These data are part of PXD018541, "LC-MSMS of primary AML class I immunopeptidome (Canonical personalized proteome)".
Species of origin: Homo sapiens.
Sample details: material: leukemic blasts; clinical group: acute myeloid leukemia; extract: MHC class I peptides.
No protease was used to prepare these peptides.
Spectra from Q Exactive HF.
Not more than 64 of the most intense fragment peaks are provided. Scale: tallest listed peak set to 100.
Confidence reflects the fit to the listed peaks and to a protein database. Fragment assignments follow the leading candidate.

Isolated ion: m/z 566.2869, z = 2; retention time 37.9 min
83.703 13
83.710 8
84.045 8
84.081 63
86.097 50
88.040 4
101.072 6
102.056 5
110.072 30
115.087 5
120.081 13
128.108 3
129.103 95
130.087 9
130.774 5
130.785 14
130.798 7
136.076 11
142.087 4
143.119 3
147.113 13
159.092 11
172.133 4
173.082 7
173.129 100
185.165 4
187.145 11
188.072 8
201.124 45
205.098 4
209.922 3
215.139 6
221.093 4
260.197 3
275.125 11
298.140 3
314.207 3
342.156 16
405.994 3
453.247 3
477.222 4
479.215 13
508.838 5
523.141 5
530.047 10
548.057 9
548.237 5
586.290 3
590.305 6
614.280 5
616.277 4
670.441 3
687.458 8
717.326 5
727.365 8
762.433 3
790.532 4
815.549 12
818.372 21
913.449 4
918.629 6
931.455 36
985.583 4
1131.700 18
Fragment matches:
y1 205.10
y2 342.16
y3 479.22
y4 616.28
y5 717.33
y6 818.37
y7 931.46
b2 201.12
b3 314.21
y7-18 913.45
a2 173.13
internal LT-28 187.15
internal LT 215.14
internal HH 275.13
internal LTTH 453.25
internal TTHH 477.22
imm. L/I 86.10
imm. H 110.07
imm. W 159.09
ID: TVLTTHHHW - 99%
Theoretical neutral mass: 1130.5621 Da
Precursor mass error: -2.5 ppm
Explained intensity: 46%
Backbone bonds with an ion: 7 of 8
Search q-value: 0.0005
Protein: Hydroxyacylglutathione hydrolase, mitochondrial (HAGH, Q16775)
Protein positions: 97-105
Neutral mass: 1130.559 Da
Stretches of unproven order: T1-V2